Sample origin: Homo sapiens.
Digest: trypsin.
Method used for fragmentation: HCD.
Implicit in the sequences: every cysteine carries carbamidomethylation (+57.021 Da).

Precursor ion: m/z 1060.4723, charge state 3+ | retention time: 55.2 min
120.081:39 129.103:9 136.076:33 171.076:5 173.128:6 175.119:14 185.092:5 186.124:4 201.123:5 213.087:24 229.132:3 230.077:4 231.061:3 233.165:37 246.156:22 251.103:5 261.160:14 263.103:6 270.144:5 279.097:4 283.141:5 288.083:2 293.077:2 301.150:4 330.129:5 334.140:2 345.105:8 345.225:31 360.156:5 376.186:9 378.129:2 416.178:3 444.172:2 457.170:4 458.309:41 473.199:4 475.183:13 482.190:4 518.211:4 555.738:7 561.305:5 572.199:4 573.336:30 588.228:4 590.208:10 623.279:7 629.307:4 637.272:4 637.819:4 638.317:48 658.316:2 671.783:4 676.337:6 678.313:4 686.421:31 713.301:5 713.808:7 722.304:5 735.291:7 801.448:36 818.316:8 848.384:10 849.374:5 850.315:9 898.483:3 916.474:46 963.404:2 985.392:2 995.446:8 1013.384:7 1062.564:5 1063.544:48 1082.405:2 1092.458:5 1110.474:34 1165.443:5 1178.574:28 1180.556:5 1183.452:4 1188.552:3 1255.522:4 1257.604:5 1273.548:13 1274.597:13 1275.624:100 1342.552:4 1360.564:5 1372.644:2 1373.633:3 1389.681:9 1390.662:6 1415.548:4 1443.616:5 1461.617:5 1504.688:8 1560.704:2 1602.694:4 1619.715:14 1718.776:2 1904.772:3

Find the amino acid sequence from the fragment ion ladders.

The precursor at m/z 1060.4723 with charge 3+ has a neutral mass of 3178.395 Da.

Here is the y series, read from the C-terminus and starting from water plus a proton (19.018):
y1 175.119: +156.101 = R
y2 246.156: +71.037 = A
y3 345.225: +99.069 = V
y4 458.309: +113.084 = L/I
y5 573.336: +115.027 = D
y6 686.421: +113.085 = L/I
y7 801.448: +115.027 = perhaps D
y8 916.474: +115.026 = D
y9 1063.544: +147.070 = F
y10 1178.574: +115.030 = D
y11 1275.624: +97.050 = P
y12 1389.681: +114.057 = N
Beyond the last y ion, up to the whole peptide (MH+): 1789.72 = a stretch that the mass alone does not identify

b series | from N-terminus | start H+ (1.007):
b2 261.160: +260.153 = a gap that fits F + L/I (order open)
b3 376.186: +115.026 = D
b5 561.305: +185.119 = a gap that fits G + K (order open)
b6 676.337: +115.032 = D
b8 848.384: +172.047 = a gap that fits D + G (order open)
b9 995.446: +147.062 = F
b10 1110.474: +115.028 = D
b11 1273.548: +163.074 = Y
b12 1360.564: +87.016 = S
b13 1461.617: +101.053 = T
b14 1560.704: +99.087 = V

Joining the ladders at b 1560.704 and y 1389.681: 230.02 = a stretch that the mass alone does not identify

These singly charged ions give only part of the sequence: [260.153 Da]D[185.119 Da]D[172.047 Da]FDYSTV[230.02 Da]NPDFD[115.027 Da]LDLVAR. I and L are not distinguished.

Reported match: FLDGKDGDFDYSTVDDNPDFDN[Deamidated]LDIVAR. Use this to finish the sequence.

FL weighs 260.152, for the gap of 260.153.
GK weighs 185.116, for the gap of 185.119.
GD weighs 172.048, for the gap of 172.047.
DD weighs 230.054, for the gap of 230.02.
N[Deamidated] weighs 115.027, for the gap of 115.027.
The whole peptide comes to 3178.389 Da, against 3178.395 measured.

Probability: 99%
Marked peaks:
120.08,immonium F
136.08,immonium Y
173.13,int. TV-CO
175.12,y1+
185.09,int. PD-CO
186.12,int. GK
201.12,int. TV
213.09,int. PD
229.13,y2-NH3+
230.08,int. DN
231.06,int. DD
233.17,a2+
246.16,y2+
251.10,int. YS
261.16,b2+
263.10,int. DF
279.10,int. DY
288.08,int. DGD
301.15,int. DGK
330.13,int. VDD
345.11,int. DDN
345.23,y3+
360.16,int. PDF
376.19,b3+
378.13,int. DFD
416.18,b8-NH3++
444.17,int. VDDN
458.31,y4+
475.18,int. PDFD
555.74,b10++
561.31,b5+
573.34,y5+
590.21,int. PDFDN[Deamidated]
629.31,y11-H2O++
637.27,b11++
638.32,y11++
658.32,b6-H2O+
671.78,b12-H2O++
676.34,b6+
686.42,y6+
722.30,b13-H2O++
801.45,y7+
848.38,b8+
916.47,y8+
995.45,b9+
1063.54,y9+
1092.46,b10-H2O+
1110.47,b10+
1178.57,y10+
1255.52,b11-H2O+
1257.60,y11-H2O+
1273.55,b11+
1275.62,y11+
1342.55,b12-H2O+
1360.56,b12+
1372.64,y12-NH3+
1389.68,y12+
1443.62,b13-H2O+
1461.62,b13+
1504.69,y13+
1560.70,b14+
1602.69,y14-NH3+
1619.72,y14+
1718.78,y15+
1904.77,b17+